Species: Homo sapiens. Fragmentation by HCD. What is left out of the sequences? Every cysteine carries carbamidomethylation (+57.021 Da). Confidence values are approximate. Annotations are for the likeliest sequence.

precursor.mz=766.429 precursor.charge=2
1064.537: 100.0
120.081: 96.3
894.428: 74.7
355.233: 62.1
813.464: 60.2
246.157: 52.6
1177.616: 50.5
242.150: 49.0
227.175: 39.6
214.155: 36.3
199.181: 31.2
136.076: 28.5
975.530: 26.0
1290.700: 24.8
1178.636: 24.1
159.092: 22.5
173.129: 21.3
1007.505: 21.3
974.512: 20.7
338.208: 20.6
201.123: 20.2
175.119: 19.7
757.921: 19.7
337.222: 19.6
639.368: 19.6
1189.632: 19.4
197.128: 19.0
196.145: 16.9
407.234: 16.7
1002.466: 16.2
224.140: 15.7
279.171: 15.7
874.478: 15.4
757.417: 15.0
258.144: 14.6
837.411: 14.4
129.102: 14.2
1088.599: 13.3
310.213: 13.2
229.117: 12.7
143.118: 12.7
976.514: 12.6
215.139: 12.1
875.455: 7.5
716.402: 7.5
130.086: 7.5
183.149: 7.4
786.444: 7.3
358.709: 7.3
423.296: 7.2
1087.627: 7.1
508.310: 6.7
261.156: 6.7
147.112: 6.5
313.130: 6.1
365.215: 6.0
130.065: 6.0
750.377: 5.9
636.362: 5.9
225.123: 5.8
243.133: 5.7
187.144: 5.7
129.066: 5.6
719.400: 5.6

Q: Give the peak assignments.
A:
* 175.119 = y1 +R
* 246.157 = y2 +A
* 750.377 = y6
* 837.411 = y7 +S
* 894.428 = y8 +G
* 1007.505 = y9 +L
* 1064.537 = y10 +G
* 1177.616 = y11 +L
* 1290.700 = y12 +L
* 242.150 = b2 +QL
* 355.233 = b3 +L
* 224.140 = b2-H2O
* 225.123 = b2-NH3
* 337.222 = b3-H2O
* 338.208 = b3-NH3
* 508.310 = b5-NH3
* 214.155 = a2
* 757.417 = p-H2O^2
* 757.921 = p-NH3^2
* 199.181 = int LL-CO
* 215.139 = int LE-CO
* 227.175 = int LL
* 243.133 = int LE
* 258.144 = int LGS
* 120.081 = F immonium

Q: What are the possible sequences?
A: QLLLGLGSFLEDAR (0.99)

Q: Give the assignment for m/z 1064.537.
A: At m/z 1064.537: y10, corresponding to the last 10 residues (GLGSFLEDAR), charge 1+.

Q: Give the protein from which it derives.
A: Probable cysteine--tRNA ligase, mitochondrial (CARS2, Q9HA77), residues 365 to 378.

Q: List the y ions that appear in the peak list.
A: y1, y2, y6, y7, y8, y9, y10, y11 and y12.